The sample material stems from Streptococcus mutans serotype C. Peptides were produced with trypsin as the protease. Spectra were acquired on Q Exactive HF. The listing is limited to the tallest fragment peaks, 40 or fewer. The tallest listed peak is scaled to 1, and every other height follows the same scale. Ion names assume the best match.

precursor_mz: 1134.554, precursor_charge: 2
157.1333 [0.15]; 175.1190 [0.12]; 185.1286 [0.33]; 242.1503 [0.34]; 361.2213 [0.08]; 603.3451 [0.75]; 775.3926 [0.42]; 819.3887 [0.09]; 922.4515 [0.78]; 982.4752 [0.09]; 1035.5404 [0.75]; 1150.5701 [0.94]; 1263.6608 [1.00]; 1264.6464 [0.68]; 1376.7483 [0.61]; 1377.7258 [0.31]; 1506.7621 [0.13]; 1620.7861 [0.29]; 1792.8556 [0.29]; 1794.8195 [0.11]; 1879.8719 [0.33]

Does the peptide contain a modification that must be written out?
Nope.

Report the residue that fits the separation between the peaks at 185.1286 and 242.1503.
The interval measures 57.0217 and matches glycine (G), residue mass 57.0215.

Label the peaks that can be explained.
a2 at 157.1333, y1 at 175.1190, b2 at 185.1286, b3 at 242.1503, y5 at 603.3451, y7 at 775.3926, y8 at 922.4515, y9 at 1035.5404, y10 at 1150.5701, y11 at 1263.6608, y12 at 1376.7483, y14 at 1620.7861, y16 at 1792.8556, y17 at 1879.8719

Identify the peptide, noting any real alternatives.
ALGFSGDDEIIDIFGDSELVR
Confidence in the match: very strong

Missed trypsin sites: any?
There are none.

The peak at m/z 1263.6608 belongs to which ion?
For m/z 1263.6608, the assignment is y11: the last 11 residues (IDIFGDSELVR), charge 1+.

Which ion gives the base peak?
mz=1263.6608; ion=y11; description=the last 11 residues (IDIFGDSELVR), charge 1+